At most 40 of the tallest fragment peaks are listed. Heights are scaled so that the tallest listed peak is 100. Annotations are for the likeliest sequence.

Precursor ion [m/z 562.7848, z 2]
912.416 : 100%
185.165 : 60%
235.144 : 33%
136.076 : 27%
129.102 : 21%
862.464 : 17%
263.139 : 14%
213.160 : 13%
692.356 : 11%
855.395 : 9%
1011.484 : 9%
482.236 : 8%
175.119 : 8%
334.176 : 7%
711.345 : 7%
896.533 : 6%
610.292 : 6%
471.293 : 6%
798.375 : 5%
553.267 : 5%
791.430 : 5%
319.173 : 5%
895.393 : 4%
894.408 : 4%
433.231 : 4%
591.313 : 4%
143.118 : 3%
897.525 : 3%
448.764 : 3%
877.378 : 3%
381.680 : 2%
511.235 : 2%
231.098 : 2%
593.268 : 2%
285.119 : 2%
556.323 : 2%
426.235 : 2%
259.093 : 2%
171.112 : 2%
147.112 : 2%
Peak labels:
136.076 → imm(Y)
175.119 → y1
185.165 → a2
213.160 → b2
319.173 → y3
482.236 → y4
593.268 → y5-NH3
610.292 → y5
711.345 → y6
798.375 → y7
855.395 → y8
894.408 → y9-H2O
895.393 → y9-NH3
912.416 → y9
1011.484 → y10
Potential peptides:
- LVGGSTQYSGR (90%)
Explained intensity: 62%
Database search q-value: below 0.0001

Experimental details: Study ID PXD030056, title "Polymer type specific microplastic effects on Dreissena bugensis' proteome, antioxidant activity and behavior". The biological source of the sample is Dreissena rostriformis bugensis. The sample: material: digestive gland. Proteins were cut into peptides with trypsin. MS used: Q Exactive HF-X.